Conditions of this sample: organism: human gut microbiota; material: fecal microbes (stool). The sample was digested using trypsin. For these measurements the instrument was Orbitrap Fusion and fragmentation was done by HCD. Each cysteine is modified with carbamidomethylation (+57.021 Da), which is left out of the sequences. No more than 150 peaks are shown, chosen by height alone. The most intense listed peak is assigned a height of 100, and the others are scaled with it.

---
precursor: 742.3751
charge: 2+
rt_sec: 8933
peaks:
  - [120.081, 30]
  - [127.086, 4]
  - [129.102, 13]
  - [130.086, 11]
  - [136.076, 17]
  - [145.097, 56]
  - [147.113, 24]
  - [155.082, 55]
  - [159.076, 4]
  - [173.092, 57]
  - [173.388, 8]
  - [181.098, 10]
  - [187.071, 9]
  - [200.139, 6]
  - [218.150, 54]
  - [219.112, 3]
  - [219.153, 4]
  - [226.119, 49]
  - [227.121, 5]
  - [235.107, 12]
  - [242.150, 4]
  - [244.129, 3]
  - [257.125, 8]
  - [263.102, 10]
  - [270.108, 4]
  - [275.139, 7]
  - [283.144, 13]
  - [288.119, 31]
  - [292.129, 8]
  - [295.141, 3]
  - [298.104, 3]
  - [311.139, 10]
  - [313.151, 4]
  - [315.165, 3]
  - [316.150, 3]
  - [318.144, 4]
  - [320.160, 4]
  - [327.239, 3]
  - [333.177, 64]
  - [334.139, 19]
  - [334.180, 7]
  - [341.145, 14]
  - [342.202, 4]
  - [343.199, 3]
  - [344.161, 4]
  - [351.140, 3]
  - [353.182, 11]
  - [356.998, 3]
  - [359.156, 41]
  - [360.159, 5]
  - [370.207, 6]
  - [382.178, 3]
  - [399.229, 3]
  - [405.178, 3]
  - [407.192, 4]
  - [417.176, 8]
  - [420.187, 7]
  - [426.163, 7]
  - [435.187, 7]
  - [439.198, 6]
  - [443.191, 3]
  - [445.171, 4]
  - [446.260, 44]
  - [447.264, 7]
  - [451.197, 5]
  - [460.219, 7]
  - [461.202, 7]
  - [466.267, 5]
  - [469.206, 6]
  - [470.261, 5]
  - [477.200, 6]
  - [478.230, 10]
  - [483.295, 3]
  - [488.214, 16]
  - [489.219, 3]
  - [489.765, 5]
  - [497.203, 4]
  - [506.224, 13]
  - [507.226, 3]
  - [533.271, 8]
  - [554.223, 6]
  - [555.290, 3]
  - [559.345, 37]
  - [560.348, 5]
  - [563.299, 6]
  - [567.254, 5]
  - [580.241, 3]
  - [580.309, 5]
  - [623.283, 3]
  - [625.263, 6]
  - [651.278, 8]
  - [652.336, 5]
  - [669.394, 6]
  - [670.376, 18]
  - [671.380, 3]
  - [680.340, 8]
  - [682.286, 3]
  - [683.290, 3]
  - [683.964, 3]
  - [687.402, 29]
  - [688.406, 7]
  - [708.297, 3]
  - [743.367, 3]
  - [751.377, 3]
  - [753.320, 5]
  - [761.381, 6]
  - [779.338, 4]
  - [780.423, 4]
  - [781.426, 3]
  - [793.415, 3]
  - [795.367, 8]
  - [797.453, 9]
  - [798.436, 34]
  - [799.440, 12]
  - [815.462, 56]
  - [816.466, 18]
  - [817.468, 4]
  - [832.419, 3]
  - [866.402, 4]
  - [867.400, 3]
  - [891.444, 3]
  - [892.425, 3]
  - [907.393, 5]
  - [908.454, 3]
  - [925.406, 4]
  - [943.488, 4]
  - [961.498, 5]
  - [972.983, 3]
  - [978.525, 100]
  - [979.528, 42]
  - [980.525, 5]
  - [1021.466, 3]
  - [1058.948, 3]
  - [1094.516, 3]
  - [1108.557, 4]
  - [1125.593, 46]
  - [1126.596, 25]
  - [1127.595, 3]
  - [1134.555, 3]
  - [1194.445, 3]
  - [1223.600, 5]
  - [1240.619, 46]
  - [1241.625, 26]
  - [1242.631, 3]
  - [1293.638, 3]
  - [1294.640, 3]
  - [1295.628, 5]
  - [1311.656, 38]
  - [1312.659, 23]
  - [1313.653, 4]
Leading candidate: ATADFYQQLLDAK, probability 0.99
Theoretical neutral mass: 1482.7355 Da; Error: +0.1 ppm; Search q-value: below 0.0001; Precursor neutral mass: 1482.736 Da; Order not fixed by the main ion series: A1-T2
Peak identities:
| m/z | ion |
|---|---|
| 147.113 | y1 |
| 218.150 | y2 |
| 333.177 | y3 |
| 446.260 | y4 |
| 559.345 | y5 |
| 687.402 | y6 |
| 815.462 | y7 |
| 978.525 | y8 |
| 489.765 | y8 2+ |
| 1125.593 | y9 |
| 563.299 | y9 2+ |
| 1240.619 | y10 |
| 1311.656 | y11 |
| 173.092 | b2 |
| 244.129 | b3 |
| 359.156 | b4 |
| 506.224 | b5 |
| 925.406 | b8 |
| 129.102 | y1-H2O |
| 130.086 | y1-NH3 |
| 200.139 | y2-H2O |
| 315.165 | y3-H2O |
| 316.150 | y3-NH3 |
| 669.394 | y6-H2O |
| 670.376 | y6-NH3 |
| 797.453 | y7-H2O |
| 798.436 | y7-NH3 |
| 399.229 | y7-H2O 2+ |
| 961.498 | y8-NH3 |
| 1108.557 | y9-NH3 |
| 1223.600 | y10-NH3 |
| 1293.638 | y11-H2O |
| 1294.640 | y11-NH3 |
| 155.082 | b2-H2O |
| 226.119 | b3-H2O |
| 341.145 | b4-H2O |
| 488.214 | b5-H2O |
| 651.278 | b6-H2O |
| 779.338 | b7-H2O |
| 907.393 | b8-H2O |
| 1021.466 | b9-NH3 |
| 1134.555 | b10-NH3 |
| 145.097 | a2 |
| 478.230 | a5 |
| 159.076 | internal AD-CO |
| 187.071 | internal AD |
| 235.107 | internal DF-CO |
| 242.150 | internal QL |
| 257.125 | internal QQ |
| 263.102 | internal DF |
| 270.108 | internal TAD-H2O |
| 283.144 | internal FY-CO |
| 288.119 | internal TAD |
| 292.129 | internal YQ |
| 311.139 | internal FY |
| 334.139 | internal ADF |
| 342.202 | internal LLD |
| 370.207 | internal QQL |
| 420.187 | internal YQQ |
| 426.163 | internal DFY |
| 435.187 | internal TADF |
| 439.198 | internal FYQ |
| 470.261 | internal QLLD |
| 483.295 | internal QQLL |
| 497.203 | internal ADFY |
| 533.271 | internal YQQL |
| 554.223 | internal DFYQ |
| 567.254 | internal FYQQ |
| 120.081 | F immonium |
| 136.076 | Y immonium |
| 219.153 | y2 isotope |
| 227.121 | b3-H2O isotope |
| 334.180 | y3 isotope |
| 360.159 | b4 isotope |
| 447.264 | y4 isotope |
| 489.219 | b5-H2O isotope |
| 507.226 | b5 isotope |
| 560.348 | y5 isotope |
| 671.380 | y6-NH3 isotope |
| 688.406 | y6 isotope |
| 799.440 | y7-NH3 isotope |
| 816.466 | y7 isotope |
| 817.468 | y7 2nd isotope |
| 979.528 | y8 isotope |
| 980.525 | y8 2nd isotope |
| 1126.596 | y9 isotope |
| 1127.595 | y9 2nd isotope |
| 1241.625 | y10 isotope |
| 1242.631 | y10 2nd isotope |
| 1312.659 | y11 isotope |
| 1313.653 | y11 2nd isotope |